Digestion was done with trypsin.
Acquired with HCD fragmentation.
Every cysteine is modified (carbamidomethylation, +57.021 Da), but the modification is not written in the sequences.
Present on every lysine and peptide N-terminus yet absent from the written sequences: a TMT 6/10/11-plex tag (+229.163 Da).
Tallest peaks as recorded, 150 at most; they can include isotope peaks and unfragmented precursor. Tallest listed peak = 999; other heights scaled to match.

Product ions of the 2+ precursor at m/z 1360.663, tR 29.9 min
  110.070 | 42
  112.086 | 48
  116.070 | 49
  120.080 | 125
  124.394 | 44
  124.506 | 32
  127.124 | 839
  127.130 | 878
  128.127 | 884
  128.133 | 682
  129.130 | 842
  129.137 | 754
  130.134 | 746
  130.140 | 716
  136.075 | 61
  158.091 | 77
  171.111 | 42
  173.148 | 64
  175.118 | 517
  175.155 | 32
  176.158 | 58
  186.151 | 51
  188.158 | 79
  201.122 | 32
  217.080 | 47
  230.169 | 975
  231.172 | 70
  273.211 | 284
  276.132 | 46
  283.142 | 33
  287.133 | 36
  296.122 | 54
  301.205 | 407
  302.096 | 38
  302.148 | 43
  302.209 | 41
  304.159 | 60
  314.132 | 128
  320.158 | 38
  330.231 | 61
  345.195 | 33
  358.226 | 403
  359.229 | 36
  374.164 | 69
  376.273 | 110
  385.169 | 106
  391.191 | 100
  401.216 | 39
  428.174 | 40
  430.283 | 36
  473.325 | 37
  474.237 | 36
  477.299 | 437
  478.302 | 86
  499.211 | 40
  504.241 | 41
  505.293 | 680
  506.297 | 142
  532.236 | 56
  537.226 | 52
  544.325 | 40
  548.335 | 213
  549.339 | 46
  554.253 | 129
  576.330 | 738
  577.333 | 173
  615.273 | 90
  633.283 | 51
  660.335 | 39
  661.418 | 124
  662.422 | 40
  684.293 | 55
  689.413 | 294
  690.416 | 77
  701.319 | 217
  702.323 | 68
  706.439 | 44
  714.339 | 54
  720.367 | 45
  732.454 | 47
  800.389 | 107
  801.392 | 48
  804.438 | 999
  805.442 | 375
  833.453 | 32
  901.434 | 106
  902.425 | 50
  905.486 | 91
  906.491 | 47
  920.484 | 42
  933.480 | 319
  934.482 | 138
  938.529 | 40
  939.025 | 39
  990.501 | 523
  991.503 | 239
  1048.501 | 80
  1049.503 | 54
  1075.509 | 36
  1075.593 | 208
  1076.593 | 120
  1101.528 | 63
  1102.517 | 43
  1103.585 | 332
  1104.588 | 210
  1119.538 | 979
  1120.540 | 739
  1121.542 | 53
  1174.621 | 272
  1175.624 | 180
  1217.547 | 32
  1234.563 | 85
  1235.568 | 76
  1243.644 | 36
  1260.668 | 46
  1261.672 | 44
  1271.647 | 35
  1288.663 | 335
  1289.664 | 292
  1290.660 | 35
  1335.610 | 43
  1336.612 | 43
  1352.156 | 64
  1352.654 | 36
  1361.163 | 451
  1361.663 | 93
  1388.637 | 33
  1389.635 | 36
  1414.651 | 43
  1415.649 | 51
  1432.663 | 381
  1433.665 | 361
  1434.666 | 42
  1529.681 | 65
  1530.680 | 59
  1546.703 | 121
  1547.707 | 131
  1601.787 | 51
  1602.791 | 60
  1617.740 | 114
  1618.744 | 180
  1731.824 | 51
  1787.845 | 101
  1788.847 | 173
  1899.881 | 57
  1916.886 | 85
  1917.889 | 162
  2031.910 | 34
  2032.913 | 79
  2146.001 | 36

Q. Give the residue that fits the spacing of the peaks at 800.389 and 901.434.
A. The observed gap, 101.045, agrees with the residue mass of threonine (T), 101.048.

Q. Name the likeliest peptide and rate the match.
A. AGFALDEGLANPTDAFTVFYSER
How sure: fairly high

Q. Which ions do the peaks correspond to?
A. 804.438 -> b6, 1119.538 -> y9, 230.169 -> whole tag, 128.127 -> reporter ion, 127.130 -> reporter ion, 129.130 -> reporter ion, 127.124 -> reporter ion, 129.137 -> reporter ion, 130.134 -> reporter ion, 1120.540 -> y9 M+1, 576.330 -> b4, 130.140 -> reporter ion, 128.133 -> reporter ion, 505.293 -> b3, 990.501 -> b8, 175.118 -> y1, 477.299 -> a3, 301.205 -> b1, 358.226 -> b2, 1432.663 -> y12, 805.442 -> b6 M+1, 1433.665 -> y12 M+1, 1288.663 -> b11, 1103.585 -> b9, 933.480 -> b7, 689.413 -> b5, 1289.664 -> b11 M+1, 273.211 -> a1, 1174.621 -> b10, 991.503 -> b8 M+1, 701.319 -> y5, 548.335 -> a4, 1104.588 -> b9 M+1, 1075.593 -> a9, 1175.624 -> b10 M+1, 1618.744 -> y14 M+1, 577.333 -> b4 M+1, 1788.847 -> y16 M+1, 1917.889 -> y17 M+1, 506.297 -> b3 M+1, 934.482 -> b7 M+1, 1547.707 -> y13 M+1, 554.253 -> y4, 314.132 -> internal-PTD, 120.080 -> immonium F, 661.418 -> a5, 1546.703 -> y13, 1076.593 -> a9 M+1, 1617.740 -> y14, 800.389 -> y6, 901.434 -> y7, 385.169 -> internal-PTDA, 1787.845 -> y16, 391.191 -> y3, 905.486 -> a7, 478.302 -> a3 M+1, 1234.563 -> y10, 1916.886 -> y17, 1048.501 -> y8, 2032.913 -> y18 M+1, 158.091 -> y1-NH3, 690.416 -> b5 M+1, 1235.568 -> y10 M+1, 231.172 -> whole tag M+1, 374.164 -> y3-NH3, 702.323 -> y5 M+1, 1529.681 -> y13-NH3, 1352.156 -> precursor-NH3^2, 1101.528 -> y9-H2O, 330.231 -> a2, 136.075 -> immonium Y, 304.159 -> y2, 1602.791 -> b14 M+1, 1530.680 -> y13-NH3 M+1, 532.236 -> internal-PTDAF, 684.293 -> y5-NH3, 1049.503 -> y8 M+1, 296.122 -> internal-PTD-H2O, 1121.542 -> y9 M+2, 537.226 -> y4-NH3, 1415.649 -> y12-NH3, 633.283 -> internal-PTDAFT, 1601.787 -> b14, 801.392 -> y6 M+1, 112.086 -> immonium R-NH3, 217.080 -> internal-TD, 906.491 -> a7 M+1, 276.132 -> internal-GFA, 1260.668 -> a11, 549.339 -> a4 M+1, 1261.672 -> a11 M+1, 1102.517 -> y9-NH3, 302.148 -> internal-AFT-H2O, 1414.651 -> y12-H2O, 1336.612 -> y11 M+1, 1335.610 -> y11, 171.111 -> internal-GL, 1434.666 -> y12 M+2, 302.209 -> b1 M+1, 662.422 -> a5 M+1, 428.174 -> internal-NPTD, 302.096 -> internal-DEG, 320.158 -> internal-AFT, 359.229 -> b2 M+1, 1352.654 -> precursor-NH3^2 M+1, 287.133 -> y2-NH3, 1290.660 -> b11 M+2, 1271.647 -> b11-NH3, 2031.910 -> y18, 1217.547 -> y10-NH3, 201.122 -> internal-TV